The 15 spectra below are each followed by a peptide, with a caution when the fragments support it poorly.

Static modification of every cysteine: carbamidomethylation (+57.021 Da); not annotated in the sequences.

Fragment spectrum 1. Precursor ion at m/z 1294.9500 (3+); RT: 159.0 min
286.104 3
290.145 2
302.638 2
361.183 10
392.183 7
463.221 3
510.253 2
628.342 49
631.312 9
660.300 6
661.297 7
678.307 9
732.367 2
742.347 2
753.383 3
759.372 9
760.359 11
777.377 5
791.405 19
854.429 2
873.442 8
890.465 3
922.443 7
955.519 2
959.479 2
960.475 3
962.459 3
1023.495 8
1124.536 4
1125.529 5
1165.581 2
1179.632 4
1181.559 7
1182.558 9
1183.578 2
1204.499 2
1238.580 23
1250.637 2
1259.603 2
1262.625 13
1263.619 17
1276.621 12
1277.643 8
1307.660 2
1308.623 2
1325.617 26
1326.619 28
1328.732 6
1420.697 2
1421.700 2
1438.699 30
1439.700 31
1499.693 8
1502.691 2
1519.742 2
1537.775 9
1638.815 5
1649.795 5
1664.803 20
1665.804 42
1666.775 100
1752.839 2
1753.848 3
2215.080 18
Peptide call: YNSIMKCDIDIRKDLYANNVMSGGTTMYPGIADR (prob. 90%)
Molecular formula: C165H264N46O54S4
Explained intensity: 32%
Protein: Actin, alpha skeletal muscle (ACTA1, P68133)
Protein's organism: Homo sapiens
Order taken from the database: Y1-D14, L15-M21, P29-I31, D33-R34
Interpreted peaks: y2 290.145 | y3 361.183 | internal-DLY 392.183 | internal-DLYA 463.221 | y6 628.342 | y7 791.405 | y8 922.443 | y9 1023.495 | y10 1124.536 | y10 isotope 1125.529 | y11 1181.559 | y11 isotope 1182.558 | y12 1238.580 | y13 1325.617 | y13 isotope 1326.619 | b14 1752.839 | b14 isotope 1753.848

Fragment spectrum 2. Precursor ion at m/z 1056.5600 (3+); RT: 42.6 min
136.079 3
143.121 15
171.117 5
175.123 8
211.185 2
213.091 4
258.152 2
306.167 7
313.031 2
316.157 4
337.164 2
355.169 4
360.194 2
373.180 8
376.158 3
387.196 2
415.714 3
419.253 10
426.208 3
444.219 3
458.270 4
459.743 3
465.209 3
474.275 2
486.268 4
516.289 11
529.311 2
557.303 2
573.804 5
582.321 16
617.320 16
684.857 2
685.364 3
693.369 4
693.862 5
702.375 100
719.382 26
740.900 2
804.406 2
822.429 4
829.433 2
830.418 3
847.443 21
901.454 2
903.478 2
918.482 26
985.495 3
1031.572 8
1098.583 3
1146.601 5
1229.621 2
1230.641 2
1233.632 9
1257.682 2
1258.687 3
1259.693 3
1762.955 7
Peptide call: [Carbamyl]-EDIIQLKPDVVITEKGISDLAQHYLMR (prob. 60%) / EKEASHQLKLELNSM[Oxidation]QEQLIQAQNTLK (prob. 10%)
Interpreted peaks under the best match: y7^2+ 459.743 | y14-NH3^2+ 822.429

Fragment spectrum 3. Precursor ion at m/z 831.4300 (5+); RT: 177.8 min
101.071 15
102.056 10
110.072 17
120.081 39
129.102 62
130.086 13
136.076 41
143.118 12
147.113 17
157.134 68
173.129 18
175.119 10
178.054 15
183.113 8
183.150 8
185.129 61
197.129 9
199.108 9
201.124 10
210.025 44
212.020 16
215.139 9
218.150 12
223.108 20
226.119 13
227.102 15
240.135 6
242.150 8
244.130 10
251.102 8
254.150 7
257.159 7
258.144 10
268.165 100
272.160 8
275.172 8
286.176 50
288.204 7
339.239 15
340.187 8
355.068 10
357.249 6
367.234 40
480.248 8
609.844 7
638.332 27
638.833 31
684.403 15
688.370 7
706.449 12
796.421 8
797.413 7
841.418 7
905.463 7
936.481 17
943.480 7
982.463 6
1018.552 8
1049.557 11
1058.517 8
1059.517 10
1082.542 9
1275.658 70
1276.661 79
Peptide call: RLHFFM[Oxidation]PGFAPLTSRGSQQYRALTVPELTQQVFDAK (prob. 60%)
Interpreted peaks: imm Q 101.071 | imm E 102.056 | imm H 110.072 | imm F 120.081 | y1-H2O 129.102 | y1-NH3 130.086 | imm Y 136.076 | y1 147.113 | y2-NH3 201.124 | y2 218.150 | internal-ALT-H2O 268.165 | internal-ALT 286.176 | internal-PEL 340.187 | y4 480.248 | y11^2+ 638.332 | y11^2+ isotope 638.833 | y8 936.481 | y9 1049.557 | y11 1275.658 | y11 isotope 1276.661

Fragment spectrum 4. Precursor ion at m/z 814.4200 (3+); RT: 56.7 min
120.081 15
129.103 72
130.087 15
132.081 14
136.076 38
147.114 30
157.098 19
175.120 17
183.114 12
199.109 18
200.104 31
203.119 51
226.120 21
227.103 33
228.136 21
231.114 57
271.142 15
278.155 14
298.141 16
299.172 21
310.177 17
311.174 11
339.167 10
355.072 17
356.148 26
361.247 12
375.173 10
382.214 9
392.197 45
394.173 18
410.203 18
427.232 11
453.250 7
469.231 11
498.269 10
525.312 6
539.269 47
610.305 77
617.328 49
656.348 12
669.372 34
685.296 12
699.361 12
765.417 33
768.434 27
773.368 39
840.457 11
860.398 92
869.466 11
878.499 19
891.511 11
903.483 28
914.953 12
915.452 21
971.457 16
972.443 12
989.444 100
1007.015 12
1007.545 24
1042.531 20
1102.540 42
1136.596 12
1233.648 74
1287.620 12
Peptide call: EVQREKIAAKNALESYAFNMK as its M+1 isotope (prob. 35%) / EVQREKIAAKN[Deamidated]ALESYAFNMK (prob. 30%) / EVQ[Deamidated]REKIAAKNALESYAFNMK (prob. 25%)
Protein: Heat shock 70 kDa protein 1-like (HSPA1L, P34931)
Protein's organism: Homo sapiens
Interpreted peaks under the best match: imm F 120.081 | y1-H2O 129.103 | y1-NH3 130.087 | imm Y 136.076 | y1 147.114 | y2 278.155 | internal-NAL 299.172 | b3-H2O 339.167 | y3-NH3 375.173 | y3 392.197 | y4 539.269 | y5 610.305 | y12-H2O^2+ 699.361 | y6 773.368 | y7 860.398 | y8 989.444 | y9 1102.540 | y11 1287.620

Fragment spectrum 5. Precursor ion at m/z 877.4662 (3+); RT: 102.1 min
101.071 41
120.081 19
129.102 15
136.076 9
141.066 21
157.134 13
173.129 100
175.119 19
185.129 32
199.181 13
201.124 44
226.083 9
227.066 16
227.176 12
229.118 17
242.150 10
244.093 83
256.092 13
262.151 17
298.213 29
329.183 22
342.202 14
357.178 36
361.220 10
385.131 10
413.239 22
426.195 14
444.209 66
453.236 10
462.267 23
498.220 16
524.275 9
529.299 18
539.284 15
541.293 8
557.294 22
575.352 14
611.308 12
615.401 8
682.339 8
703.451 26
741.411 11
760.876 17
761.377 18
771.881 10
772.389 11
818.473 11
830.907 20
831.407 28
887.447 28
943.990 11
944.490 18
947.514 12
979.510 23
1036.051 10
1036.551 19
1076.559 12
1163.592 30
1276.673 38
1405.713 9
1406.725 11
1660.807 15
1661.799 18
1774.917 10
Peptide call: [Acetyl]-LQDIIAILGMDELSEEDKLTVSR (prob. 90%)
Molecular formula: C113H192N28O41S
Explained intensity: 24%
Protein: ATP synthase F(1) complex subunit beta, mitochondrial (ATP5F1B, P06576)
Protein's organism: Homo sapiens
Order taken from the database: L1-M10
Interpreted peaks: imm Q 101.071 | y1 175.119 | y2 262.151 | y3 361.220 | y4 462.267 | y5 575.352 | y6 703.451 | y13^2+ 760.876 | y13^2+ isotope 761.377 | y7 818.473 | y8 947.514 | y9 1076.559 | y10 1163.592 | y11 1276.673 | y12 1405.713 | y12 isotope 1406.725

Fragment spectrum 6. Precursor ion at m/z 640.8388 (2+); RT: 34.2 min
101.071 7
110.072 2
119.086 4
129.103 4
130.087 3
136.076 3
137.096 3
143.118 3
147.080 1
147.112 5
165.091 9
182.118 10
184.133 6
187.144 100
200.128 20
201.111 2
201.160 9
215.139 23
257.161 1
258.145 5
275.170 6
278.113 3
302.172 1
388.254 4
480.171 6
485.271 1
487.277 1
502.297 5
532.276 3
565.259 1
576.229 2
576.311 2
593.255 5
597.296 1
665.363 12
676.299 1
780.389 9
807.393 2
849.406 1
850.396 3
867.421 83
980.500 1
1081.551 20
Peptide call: [Carbamyl]-RTLSDYNIQK (prob. 90%)
Molecular formula: C54H89N17O19
Explained intensity: 78%
Order taken from the database: none
Interpreted peaks: imm Q 101.071 | y1-H2O 129.103 | y1-NH3 130.087 | imm Y 136.076 | y1 147.112 | internal-TL-CO 187.144 | internal-TL 215.139 | y2-H2O 257.161 | y2-NH3 258.145 | y2 275.170 | internal-YN 278.113 | internal-TLS 302.172 | y3 388.254 | internal-SDYN 480.171 | y4-NH3 485.271 | y4 502.297 | y9-H2O^2+ 532.276 | y5 665.363 | y6 780.389 | y7-H2O 849.406 | y7-NH3 850.396 | y7 867.421 | y8 980.500 | y9 1081.551

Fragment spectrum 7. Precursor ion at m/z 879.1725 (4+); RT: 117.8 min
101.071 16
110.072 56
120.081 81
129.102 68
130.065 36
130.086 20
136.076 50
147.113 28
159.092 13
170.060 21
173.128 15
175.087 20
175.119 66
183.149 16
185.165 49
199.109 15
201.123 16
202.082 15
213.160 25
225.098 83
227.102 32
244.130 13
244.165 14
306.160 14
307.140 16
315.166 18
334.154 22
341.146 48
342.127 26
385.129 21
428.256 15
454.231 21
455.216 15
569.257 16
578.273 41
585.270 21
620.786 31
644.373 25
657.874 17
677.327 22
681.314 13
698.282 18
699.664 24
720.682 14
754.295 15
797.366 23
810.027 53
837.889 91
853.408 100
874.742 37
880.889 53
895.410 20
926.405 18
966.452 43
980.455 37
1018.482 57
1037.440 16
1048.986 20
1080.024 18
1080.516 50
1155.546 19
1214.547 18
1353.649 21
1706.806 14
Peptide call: [Acetyl]-IGAKFWEVISDEHGIDPTGTYHGDSDLQLDR (prob. 90%)
Molecular formula: C155H229N41O53
Explained intensity: 35%
Protein: Tubulin beta chain (TUBB, P07437)
Protein's organism: Homo sapiens
Order taken from the database: I1-I9, S10-E12, G14-I15, P17-Y21, G23-D26, L27-D30
Interpreted peaks: imm Q 101.071 | imm H 110.072 | imm F 120.081 | imm Y 136.076 | imm W 159.092 | y1 175.119 | y10^2+ 578.273 | y5 644.373 | y19^3+ 699.664 | y22^3+ 810.027 | y15^2+ 837.889 | y16^2+ 895.410 | y18^2+ 980.455 | y9 1018.482 | y19^2+ 1048.986 | y10 1155.546 | y22^2+ 1214.547

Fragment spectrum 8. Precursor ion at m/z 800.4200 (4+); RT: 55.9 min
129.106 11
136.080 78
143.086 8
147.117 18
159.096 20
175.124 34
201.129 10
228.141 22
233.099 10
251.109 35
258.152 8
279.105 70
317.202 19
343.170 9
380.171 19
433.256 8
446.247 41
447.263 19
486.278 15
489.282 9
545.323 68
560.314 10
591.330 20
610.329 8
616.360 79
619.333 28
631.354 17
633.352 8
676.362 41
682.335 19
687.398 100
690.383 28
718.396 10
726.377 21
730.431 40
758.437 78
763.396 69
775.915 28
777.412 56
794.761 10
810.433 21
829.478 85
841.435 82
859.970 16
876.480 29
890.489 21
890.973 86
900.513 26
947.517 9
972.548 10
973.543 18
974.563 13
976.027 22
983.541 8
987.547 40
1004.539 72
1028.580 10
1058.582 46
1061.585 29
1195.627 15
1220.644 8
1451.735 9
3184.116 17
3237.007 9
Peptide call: [Carbamyl]-CLLLGERVALNTLARCSGIASAAAAAVEAAR (prob. 45%)
Interpreted peaks: b14-NH3^2+ 775.915

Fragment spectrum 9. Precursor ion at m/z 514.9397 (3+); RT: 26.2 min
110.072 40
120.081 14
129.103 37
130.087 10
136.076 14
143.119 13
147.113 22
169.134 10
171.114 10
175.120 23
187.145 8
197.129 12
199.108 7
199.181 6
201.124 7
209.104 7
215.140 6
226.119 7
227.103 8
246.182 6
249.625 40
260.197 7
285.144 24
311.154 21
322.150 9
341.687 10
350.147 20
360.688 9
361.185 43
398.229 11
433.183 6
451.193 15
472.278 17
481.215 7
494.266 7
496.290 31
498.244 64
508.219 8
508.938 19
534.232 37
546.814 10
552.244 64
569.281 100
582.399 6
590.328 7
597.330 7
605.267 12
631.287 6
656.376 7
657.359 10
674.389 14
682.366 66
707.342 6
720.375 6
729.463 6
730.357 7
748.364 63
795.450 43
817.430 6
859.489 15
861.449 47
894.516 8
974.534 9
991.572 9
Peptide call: [Gln->pyro-Glu]-QTHTTPVLLAHGER (prob. 99%)
Molecular formula: C67H107N21O21
Explained intensity: 74%
Protein: 26S proteasome non-ATPase regulatory subunit 2 (PSMD2, Q13200)
Protein's organism: Homo sapiens
Order taken from the database: Q1-H3, G12-E13
Interpreted peaks: imm H 110.072 | internal-PV-CO 169.134 | internal-TP-CO 171.114 | y1 175.120 | internal-PV 197.129 | internal-TP 199.108 | internal-AH 209.104 | y4^2+ 249.625 | y5^2+ 285.144 | a3 322.150 | y6^2+ 341.687 | b3 350.147 | y3 361.185 | y7^2+ 398.229 | b4-H2O 433.183 | b4 451.193 | y4-NH3 481.215 | y9^2+ 496.290 | y4 498.244 | precursor-H2O^3+ 508.938 | b5-H2O 534.232 | y10^2+ 546.814 | b5 552.244 | y5 569.281 | b6-H2O 631.287 | y12-NH3^2+ 657.359 | y6 682.366 | a7 720.375 | b7-H2O 730.357 | b7 748.364 | y7 795.450 | b8 861.449 | y8 894.516 | b9 974.534 | y9 991.572

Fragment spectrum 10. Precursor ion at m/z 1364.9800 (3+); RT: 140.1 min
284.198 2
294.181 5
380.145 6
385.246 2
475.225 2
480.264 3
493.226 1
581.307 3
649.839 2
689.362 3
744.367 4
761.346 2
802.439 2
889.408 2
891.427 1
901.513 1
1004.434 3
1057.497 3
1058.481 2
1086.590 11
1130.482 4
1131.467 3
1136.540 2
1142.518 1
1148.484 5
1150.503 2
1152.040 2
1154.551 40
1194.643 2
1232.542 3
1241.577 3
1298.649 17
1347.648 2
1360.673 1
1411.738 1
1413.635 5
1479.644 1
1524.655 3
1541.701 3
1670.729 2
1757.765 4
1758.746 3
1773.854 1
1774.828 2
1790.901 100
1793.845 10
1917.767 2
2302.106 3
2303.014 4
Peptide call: YVALDFEQEM[Oxidation]ATVASSSSLEKSYELPDGQVITIGNER (prob. 60%)
Interpreted peaks: internal-VAL 284.198 | internal-SYE 380.145 | internal-ITIG 385.246 | y4 475.225 | internal-SYEL 493.226 | y12^2+ 649.839 | y6 689.362 | y7 802.439 | y8 901.513 | y10 1086.590 | b21^2+ 1152.040 | y12 1298.649 | y13 1411.738 | y16-NH3 1773.854 | y16 1790.901

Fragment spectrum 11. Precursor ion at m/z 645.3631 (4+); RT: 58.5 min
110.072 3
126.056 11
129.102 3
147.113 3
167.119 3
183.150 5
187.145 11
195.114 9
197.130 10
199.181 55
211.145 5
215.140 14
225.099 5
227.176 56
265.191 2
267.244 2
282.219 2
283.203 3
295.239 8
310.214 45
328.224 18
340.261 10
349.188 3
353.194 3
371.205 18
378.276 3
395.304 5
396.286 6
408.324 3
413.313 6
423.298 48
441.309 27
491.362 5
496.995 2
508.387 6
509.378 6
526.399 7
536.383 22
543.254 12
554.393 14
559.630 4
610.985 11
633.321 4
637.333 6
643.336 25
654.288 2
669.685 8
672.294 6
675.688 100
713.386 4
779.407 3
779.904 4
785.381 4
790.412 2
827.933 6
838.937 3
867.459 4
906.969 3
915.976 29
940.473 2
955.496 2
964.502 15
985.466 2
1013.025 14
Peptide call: LLLTLPPPGPPERTVLHANLAACQ (prob. 90%)
Molecular formula: C116H192N32O32S
Explained intensity: 79%
Protein: FK506-binding protein-like (FKBPL, Q9UIM3)
Protein's organism: Homo sapiens
Order taken from the database: P11-Q24
Interpreted peaks: imm H 110.072 | internal-PP-CO 167.119 | internal-LP-CO 183.150 | internal-LT-CO 187.145 | internal-PP 195.114 | internal-LT-H2O 197.130 | a2 199.181 | internal-LP 211.145 | internal-LT 215.140 | b2 227.176 | internal-LLT-H2O 310.214 | internal-LLT 328.224 | b3 340.261 | internal-PPPG 349.188 | a4 413.313 | b4-H2O 423.298 | b4 441.309 | a5 526.399 | b5-H2O 536.383 | b5 554.393 | y15^3+ 559.630 | y17^3+ 610.985 | y18^3+ 643.336 | y19^3+ 675.688 | y20^3+ 713.386 | y14^2+ 790.412 | y15^2+ 838.937 | y16^2+ 867.459 | y17-H2O^2+ 906.969 | y17^2+ 915.976 | y18-H2O^2+ 955.496 | y18^2+ 964.502 | y19^2+ 1013.025

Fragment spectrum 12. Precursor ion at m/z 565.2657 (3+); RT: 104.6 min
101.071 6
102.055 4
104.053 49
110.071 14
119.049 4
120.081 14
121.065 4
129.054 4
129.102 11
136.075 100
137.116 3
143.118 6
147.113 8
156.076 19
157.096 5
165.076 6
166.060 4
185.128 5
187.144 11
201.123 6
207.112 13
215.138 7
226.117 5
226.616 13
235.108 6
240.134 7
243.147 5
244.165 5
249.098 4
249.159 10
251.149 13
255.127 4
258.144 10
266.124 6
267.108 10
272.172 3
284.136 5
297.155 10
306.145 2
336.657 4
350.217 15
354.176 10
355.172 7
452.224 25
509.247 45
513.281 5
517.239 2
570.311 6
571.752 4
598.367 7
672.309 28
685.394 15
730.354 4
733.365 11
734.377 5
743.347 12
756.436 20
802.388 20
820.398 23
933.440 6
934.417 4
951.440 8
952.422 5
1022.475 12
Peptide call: IHVYGYSMAYGPAQH (prob. 99%)
Molecular formula: C78H108N20O21S
Explained intensity: 69%
Protein: 14 kDa phosphohistidine phosphatase (PHPT1, Q9NRX4)
Protein's organism: Homo sapiens
Order taken from the database: I1-H2, G5-Y6
Interpreted peaks: imm Q 101.071 | imm M 104.053 | imm H 110.071 | imm Y 136.075 | y1 156.076 | internal-AY-CO 207.112 | internal-GPA 226.117 | y4^2+ 226.616 | internal-AY 235.108 | b2 251.149 | y5^2+ 255.127 | y2-H2O 266.124 | y2-NH3 267.108 | y2 284.136 | internal-PAQ 297.155 | y6^2+ 336.657 | b3 350.217 | internal-GPAQ 354.176 | y3 355.172 | y4 452.224 | y5 509.247 | b4 513.281 | y6 672.309 | b6 733.365 | y7 743.347 | b7-H2O 802.388 | b7 820.398 | b8 951.440 | b9 1022.475

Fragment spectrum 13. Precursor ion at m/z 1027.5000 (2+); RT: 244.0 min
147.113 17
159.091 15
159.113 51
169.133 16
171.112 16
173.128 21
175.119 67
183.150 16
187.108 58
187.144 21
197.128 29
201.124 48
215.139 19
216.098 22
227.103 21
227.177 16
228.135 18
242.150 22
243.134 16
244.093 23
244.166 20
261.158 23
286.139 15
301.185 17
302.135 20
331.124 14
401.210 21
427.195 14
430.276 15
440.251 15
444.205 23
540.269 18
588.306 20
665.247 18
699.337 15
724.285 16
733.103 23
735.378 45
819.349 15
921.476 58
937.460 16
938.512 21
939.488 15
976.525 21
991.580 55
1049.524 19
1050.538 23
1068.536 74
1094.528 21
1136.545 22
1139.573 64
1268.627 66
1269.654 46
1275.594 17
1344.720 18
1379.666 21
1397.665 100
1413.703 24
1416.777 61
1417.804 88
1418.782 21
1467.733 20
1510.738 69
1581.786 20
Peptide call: VSN[Deamidated]ELLEEAFSVFGQVER (prob. 98%)
Molecular formula: C91H140N22O32
Explained intensity: 40%
Protein: Non-POU domain-containing octamer-binding protein (NONO, Q15233)
Protein's organism: Homo sapiens
Order taken from the database: V1-S2, E4-L5, S11-V12, G14-E17
Interpreted peaks: a2 159.113 | y1 175.119 | b2 187.108 | b3 302.135 | y5 588.306 | y12^2+ 699.337 | y6 735.378 | y8 921.476 | y9-H2O 1050.538 | y9 1068.536 | y10 1139.573 | y11 1268.627 | y12-H2O 1379.666 | y12 1397.665 | y13 1510.738

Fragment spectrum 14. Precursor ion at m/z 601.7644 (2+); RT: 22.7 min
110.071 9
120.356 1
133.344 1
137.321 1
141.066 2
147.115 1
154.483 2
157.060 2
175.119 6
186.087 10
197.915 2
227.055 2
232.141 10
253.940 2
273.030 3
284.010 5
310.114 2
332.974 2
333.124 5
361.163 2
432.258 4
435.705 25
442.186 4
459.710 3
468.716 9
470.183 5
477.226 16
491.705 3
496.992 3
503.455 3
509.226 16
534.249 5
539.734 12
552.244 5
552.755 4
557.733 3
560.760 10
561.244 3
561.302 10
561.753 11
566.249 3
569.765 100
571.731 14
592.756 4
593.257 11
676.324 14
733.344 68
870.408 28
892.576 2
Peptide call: ANM[Oxidation]HGDETVGR (prob. 99%)
Molecular formula: C46H75N17O19S
Explained intensity: 76%
Protein: Carboxypeptidase M (CPM, P14384)
Protein's organism: Homo sapiens
Order taken from the database: T8-V9
Interpreted peaks: imm H 110.071 | y1 175.119 | b2 186.087 | y2 232.141 | internal-HGD 310.114 | b3 333.124 | y4 432.258 | y8^2+ 435.705 | a4 442.186 | b4 470.183 | y9-CH4SO^2+ 477.226 | y9^2+ 509.226 | y10-CH4SO^2+ 534.249 | y10-NH3^2+ 557.733 | y5 561.302 | y10^2+ 566.249 | precursor-CH4SO^2+ 569.765 | precursor-H2O^2+ 592.756 | precursor-NH3^2+ 593.257 | y6 676.324 | y7 733.344 | y8 870.408

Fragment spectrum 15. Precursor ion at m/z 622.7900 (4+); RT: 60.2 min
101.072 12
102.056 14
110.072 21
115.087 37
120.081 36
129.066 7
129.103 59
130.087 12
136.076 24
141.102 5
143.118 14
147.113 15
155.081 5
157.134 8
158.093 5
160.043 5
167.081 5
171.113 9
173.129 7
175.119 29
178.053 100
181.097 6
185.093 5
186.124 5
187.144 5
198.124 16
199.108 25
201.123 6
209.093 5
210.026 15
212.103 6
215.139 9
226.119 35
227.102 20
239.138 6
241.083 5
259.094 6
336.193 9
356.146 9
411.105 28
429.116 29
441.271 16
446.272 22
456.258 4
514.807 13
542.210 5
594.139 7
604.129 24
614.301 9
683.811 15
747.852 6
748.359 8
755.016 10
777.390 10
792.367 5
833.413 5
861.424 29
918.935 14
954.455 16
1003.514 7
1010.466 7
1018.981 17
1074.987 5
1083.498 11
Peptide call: PQPEEADGGLKSWRESCDSALR (prob. 90%)
Molecular formula: C103H162N32O38S
Explained intensity: 29%
Protein: F-actin-capping protein subunit alpha-1 (CAPZA1, P52907)
Protein's organism: Homo sapiens
Order taken from the database: P1-Q2, G8-K11, S12-D18, S19-L21
Interpreted peaks: imm Q 101.072 | imm E 102.056 | y1-NH3 158.093 | y1 175.119 | a2 198.124 | b2-NH3 209.093 | b2 226.119 | internal-PEE 356.146 | y4 446.272 | internal-PEEAD 542.210 | y11^2+ 683.811 | y20^3+ 755.016 | y15^2+ 861.424 | y16^2+ 918.935 | y17^2+ 954.455 | y18-NH3^2+ 1010.466 | y18^2+ 1018.981 | y19-NH3^2+ 1074.987 | y19^2+ 1083.498

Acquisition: organism=Homo sapiens. The peptide ions were fragmented by HCD.